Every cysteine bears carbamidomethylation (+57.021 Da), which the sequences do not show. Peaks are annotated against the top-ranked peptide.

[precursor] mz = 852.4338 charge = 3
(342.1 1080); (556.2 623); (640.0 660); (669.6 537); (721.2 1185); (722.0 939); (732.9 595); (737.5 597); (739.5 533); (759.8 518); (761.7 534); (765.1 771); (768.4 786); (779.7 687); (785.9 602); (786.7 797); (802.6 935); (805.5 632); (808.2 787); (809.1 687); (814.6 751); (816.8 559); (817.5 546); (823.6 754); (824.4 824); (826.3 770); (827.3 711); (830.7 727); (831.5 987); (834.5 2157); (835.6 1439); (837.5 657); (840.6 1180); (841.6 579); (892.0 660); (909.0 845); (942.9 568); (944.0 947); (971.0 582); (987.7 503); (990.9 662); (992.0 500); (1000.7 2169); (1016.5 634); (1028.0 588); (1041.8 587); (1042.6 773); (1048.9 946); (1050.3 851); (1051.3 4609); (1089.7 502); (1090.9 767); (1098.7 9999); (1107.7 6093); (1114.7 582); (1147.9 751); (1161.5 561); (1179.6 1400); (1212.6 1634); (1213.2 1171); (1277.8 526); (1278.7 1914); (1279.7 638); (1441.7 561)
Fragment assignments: 1098.7 b(20)-H2O^2, 1107.7 b(20)^2, 1051.3 b(19)^2, 1000.7 b(18)^2, 1278.7 b(11), 1212.6 b(22)^2, 1179.6 b(10), 721.2 b(12)^2, 342.1 y(3), 944.0 b(17)^2, 765.1 b(13)^2, 640.0 b(11)^2, 837.5 y(8)-H2O, 1279.7 b(11) 13C, 1016.5 b(9), 1114.7 y(11), 1441.7 b(12), 1161.5 b(10)-H2O, 669.6 y(6), 1277.8 y(12)
Candidate peptides:
  IIAETPEDFYVYSGDDALTLPIL: probable
Modifications: none
Chemical formula: C119H179N23O39
Intensity explained: 53%
Backbone bonds with an ion: 10 of 22
From protein: 4-hydroxy-tetrahydrodipicolinate synthase (dapA, Q04796)
Organism: Bacillus subtilis
Stretches of unproven order: I1-F9, G14-A17, P21-I22

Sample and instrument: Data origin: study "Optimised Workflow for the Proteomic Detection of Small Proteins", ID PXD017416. Sample source (organism): Bacillus subtilis subsp. subtilis str. 168. Digest: trypsin. Acquired with CID fragmentation. Fragment m/z values are accurate only to about 0.5.